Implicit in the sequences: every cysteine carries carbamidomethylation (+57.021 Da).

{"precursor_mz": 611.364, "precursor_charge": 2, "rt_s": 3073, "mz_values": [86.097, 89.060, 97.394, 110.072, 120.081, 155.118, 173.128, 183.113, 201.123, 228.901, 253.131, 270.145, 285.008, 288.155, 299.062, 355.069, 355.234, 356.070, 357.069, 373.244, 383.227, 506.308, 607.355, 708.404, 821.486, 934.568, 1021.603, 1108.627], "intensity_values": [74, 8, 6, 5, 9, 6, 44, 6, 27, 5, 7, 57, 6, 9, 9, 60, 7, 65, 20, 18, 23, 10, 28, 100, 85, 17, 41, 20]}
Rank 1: LSSIITTFLAR
Confidence: secure, 99%
Other candidates: none
Elemental formula: C56H96N14O16; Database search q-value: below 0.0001; From protein: Nucleolar pre-ribosomal-associated protein 1 (NEZAVI_LOCUS14109, A0A9P0HQQ7); Order taken from the database: F8-R11
Ion assignments: 86.097 immonium L/I, 120.081 immonium F, 173.128 a2, 183.113 b2-H2O, 201.123 b2, 270.145 b3-H2O, 288.155 b3, 383.227 b4-H2O, 506.308 y4, 607.355 y5, 708.404 y6, 821.486 y7, 934.568 y8, 1021.603 y9, 1108.627 y10

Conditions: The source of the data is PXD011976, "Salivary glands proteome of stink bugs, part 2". The sample is from Nezara viridula. Experimental condition: material: salivary glands; sex and stage: mature female; extract: soluble protein extract, trypsin digest. The sample was digested using trypsin. The instrument was Q Exactive Plus.